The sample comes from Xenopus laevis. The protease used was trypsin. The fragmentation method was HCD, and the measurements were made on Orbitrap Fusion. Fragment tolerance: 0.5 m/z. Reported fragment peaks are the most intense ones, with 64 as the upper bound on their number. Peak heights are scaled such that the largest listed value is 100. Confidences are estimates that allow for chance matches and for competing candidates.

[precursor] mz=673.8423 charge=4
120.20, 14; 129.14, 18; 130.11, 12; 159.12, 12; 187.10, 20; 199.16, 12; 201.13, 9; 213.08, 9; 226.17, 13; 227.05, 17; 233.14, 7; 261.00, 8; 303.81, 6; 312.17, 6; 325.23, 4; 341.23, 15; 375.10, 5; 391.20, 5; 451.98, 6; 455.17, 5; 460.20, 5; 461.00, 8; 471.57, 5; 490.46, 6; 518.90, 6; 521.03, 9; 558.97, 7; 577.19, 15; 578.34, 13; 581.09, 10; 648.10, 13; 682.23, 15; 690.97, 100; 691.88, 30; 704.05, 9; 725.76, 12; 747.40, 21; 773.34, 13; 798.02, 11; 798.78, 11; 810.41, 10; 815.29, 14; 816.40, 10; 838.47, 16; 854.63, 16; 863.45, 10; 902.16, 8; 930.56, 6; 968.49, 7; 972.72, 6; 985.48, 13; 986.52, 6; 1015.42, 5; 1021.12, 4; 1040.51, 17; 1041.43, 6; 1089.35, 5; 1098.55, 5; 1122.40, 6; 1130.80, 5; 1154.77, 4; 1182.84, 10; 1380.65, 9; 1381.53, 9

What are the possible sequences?
DKFSVFNFLTIPENPKPHESSMK
Posterior probability: 0.99

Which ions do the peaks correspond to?
m/z 120.20: Imm-F
m/z 129.14: y1-H2O
m/z 226.17: b2-H2O
m/z 227.05: b2-NH3 or y4^2+
m/z 391.20: b3
m/z 460.20: b4-H2O
m/z 461.00: y12^3+ or b4-NH3
m/z 521.03: y9^2+
m/z 577.19: b5
m/z 581.09: y5
m/z 648.10: b11-H2O^2+
m/z 690.97: y12^2+
m/z 747.40: y13^2+
m/z 798.02: y14^2+
m/z 810.41: a7
m/z 815.29: y7
m/z 816.40: y7 isotope
m/z 838.47: b7
m/z 854.63: y15^2+
m/z 930.56: b16-H2O^2+
m/z 968.49: b8-NH3
m/z 985.48: b8
m/z 986.52: b8 isotope
m/z 1040.51: y9
m/z 1041.43: y9 isotope
m/z 1098.55: b9
m/z 1154.77: y10
m/z 1380.65: y12
m/z 1381.53: y12 isotope

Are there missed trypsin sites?
Yes; the enzyme missed 1, after K2.

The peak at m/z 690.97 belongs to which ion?
What appears at m/z 690.97 is y12^2+, namely the last 12 residues (PENPKPHESSMK), charge 2+.

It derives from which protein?
G-patch domain-containing protein (gpatch1.L, A0A974D322), residues 637 to 659.

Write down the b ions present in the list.
b3, b5, b7, b8 and b9.